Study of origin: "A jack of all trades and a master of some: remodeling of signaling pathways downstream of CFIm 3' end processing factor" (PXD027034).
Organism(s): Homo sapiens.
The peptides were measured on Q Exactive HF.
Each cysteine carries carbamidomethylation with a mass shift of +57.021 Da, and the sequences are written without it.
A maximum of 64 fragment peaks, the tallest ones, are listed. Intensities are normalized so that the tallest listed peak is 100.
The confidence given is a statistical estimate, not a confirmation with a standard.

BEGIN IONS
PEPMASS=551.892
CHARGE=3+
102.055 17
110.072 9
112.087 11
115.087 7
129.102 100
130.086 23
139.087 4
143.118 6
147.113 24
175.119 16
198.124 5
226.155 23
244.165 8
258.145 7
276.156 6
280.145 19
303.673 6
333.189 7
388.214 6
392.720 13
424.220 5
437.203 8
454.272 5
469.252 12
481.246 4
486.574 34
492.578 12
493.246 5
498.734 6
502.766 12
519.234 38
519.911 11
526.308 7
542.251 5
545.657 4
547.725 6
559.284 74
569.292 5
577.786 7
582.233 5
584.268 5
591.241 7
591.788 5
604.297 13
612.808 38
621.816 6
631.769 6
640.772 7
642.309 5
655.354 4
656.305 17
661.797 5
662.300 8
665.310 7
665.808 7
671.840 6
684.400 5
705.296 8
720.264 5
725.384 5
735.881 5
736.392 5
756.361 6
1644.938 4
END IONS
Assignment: none found